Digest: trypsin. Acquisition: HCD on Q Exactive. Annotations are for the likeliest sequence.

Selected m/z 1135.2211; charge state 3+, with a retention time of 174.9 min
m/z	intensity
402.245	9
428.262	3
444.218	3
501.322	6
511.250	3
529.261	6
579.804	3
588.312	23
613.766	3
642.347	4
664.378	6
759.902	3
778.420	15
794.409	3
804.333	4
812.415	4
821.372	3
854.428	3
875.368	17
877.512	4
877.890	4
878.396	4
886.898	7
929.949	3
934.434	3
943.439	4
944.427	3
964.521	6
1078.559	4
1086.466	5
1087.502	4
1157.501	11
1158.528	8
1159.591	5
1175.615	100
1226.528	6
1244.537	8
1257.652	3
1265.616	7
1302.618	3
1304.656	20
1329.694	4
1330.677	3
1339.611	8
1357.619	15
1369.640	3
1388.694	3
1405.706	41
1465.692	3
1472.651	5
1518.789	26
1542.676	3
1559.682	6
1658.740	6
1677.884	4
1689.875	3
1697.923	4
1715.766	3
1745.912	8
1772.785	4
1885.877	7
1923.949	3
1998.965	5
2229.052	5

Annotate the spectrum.
402.245	y3
579.804	y10-NH3^2+
588.312	y10^2+
613.766	b12-H2O^2+
664.378	y5
759.902	y13^2+
778.420	y6
804.333	b7
875.368	b8
877.890	b18-H2O^2+
878.396	b18-H2O^2+ M+1
886.898	b18^2+
934.434	b19-H2O^2+
943.439	b19^2+
964.521	y8
1078.559	y9
1086.466	b10
1157.501	b11
1159.591	y22^2+
1175.615	y10
1226.528	b12-H2O
1244.537	b12
1304.656	y11
1339.611	b13-H2O
1357.619	b13
1405.706	y12
1472.651	b14
1518.789	y13
1559.682	b15
1658.740	b16
1715.766	b17
1745.912	y16
1772.785	b18
1885.877	b19
1998.965	b20
2229.052	b22

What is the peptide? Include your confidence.
AAEYMTHAPNASIN(deam)SVGGIITEPNSVNYVNLR
Match probability: 99%